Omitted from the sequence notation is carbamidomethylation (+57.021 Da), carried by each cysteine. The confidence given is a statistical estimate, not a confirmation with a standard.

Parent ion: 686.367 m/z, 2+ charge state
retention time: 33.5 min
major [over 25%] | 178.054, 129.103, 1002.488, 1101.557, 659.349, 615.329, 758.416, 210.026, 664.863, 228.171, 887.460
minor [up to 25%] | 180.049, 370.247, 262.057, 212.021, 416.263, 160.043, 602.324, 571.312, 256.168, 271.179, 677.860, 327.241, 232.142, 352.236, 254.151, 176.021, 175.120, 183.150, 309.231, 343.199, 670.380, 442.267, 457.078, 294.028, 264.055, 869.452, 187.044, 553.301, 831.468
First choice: [Carbamyl]-VKVDEVGGEALGR (confidence 85%)
Mods: carbamylation on the N-terminus
Elemental formula: C57H98N18O21
Backbone bonds with an ion: 10 of 12
Observed mass: 1370.719 Da
Order not shown by the fragments: G8-E9, A10-L11
Explained peaks:
ion	m/z
y10	1002.488
y11	1101.557
y7	659.349
y12²⁺	615.329
y8	758.416
int(KV)	228.171
y9	887.460
b3	370.247
y4	416.263
y6	602.324
b2	271.179
prec-NH3²⁺	677.860
y2	232.142
b3-H2O	352.236
b2-NH3	254.151
y1	175.120
int(KVD)	343.199
y9-H2O	869.452

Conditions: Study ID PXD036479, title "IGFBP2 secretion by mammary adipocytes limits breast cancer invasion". Biological source: Homo sapiens. The sample: material: conditioned medium; extract: GFP-trap immunoprecipitation after DTBP cross-linking. The protease used was trypsin. The mass spectrometer used was Q Exactive HF, with HCD as the fragmentation method.